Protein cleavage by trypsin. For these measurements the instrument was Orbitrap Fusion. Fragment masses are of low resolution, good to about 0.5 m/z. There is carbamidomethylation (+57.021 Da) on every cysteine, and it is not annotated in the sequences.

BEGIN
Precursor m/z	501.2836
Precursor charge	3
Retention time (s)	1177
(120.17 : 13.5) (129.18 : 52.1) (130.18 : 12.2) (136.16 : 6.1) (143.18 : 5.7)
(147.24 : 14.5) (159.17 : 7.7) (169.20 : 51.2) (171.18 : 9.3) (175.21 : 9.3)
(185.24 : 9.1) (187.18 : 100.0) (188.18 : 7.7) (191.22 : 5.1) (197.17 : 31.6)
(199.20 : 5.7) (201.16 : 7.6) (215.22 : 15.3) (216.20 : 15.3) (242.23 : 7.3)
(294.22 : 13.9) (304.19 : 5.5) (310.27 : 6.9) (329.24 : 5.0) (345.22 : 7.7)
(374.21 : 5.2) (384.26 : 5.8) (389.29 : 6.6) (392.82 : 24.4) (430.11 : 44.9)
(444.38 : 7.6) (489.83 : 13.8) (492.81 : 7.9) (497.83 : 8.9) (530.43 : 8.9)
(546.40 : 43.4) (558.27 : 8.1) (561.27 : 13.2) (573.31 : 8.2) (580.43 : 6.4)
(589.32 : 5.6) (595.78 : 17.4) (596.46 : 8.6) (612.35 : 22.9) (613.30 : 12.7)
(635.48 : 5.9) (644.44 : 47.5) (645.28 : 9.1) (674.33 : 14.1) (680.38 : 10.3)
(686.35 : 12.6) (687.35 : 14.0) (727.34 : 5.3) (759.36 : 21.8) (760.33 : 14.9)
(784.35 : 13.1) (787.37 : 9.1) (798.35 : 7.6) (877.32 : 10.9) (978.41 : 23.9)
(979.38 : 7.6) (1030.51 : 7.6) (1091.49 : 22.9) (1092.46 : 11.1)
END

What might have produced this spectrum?
TIPVLTNSRPEFK
Reliability: 99%
Competing matches: none close

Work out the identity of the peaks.
120.17 imm. F
129.18 y1-H2O
147.24 y1
187.18 a2
197.17 b2-H2O
215.22 b2
294.22 y2
304.19 b6-H2O++
430.11 y11+++
489.83 y8++
546.40 y9++
595.78 y10++ or b11-H2O++
635.48 y11-H2O++
644.44 y11++
877.32 y7
978.41 y8
979.38 y8 isotope
1091.49 y9
1092.46 y9 isotope

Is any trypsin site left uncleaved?
None were missed.